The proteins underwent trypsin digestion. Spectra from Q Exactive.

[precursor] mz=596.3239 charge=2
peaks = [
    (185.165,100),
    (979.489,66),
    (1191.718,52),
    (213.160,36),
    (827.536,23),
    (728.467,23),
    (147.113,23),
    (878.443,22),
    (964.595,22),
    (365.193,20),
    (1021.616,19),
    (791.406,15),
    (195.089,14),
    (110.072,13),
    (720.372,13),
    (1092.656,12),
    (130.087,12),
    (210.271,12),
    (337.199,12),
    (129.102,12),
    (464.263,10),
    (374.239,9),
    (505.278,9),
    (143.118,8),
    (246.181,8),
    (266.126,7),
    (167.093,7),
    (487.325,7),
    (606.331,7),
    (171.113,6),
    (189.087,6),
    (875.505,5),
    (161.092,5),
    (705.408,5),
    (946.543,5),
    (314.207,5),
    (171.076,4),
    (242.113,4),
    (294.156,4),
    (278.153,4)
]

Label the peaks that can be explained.
- y1, 147.113
- y2, 278.153
- y5, 505.278
- y6, 606.331
- y7, 720.372
- y8, 791.406
- y9, 878.443
- y10, 979.489
- b2, 213.160
- b3, 314.207
- y1-H2O, 129.102
- y1-NH3, 130.087
- a2, 185.165
- int. GI-CO, 143.118
- int. TS-CO, 161.092
- int. TS-H2O, 171.076
- int. GI, 171.113
- int. TS, 189.087

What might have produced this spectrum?
1. LVTSANTGGIMK (prob. 99%)

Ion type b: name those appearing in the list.
b2 and b3.

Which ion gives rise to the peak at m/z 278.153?
The ion y2 accounts for m/z 278.153: the last 2 residues (MK), charge 1+.

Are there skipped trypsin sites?
It has none.

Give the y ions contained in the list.
y1, y2, y5, y6, y7, y8, y9 and y10.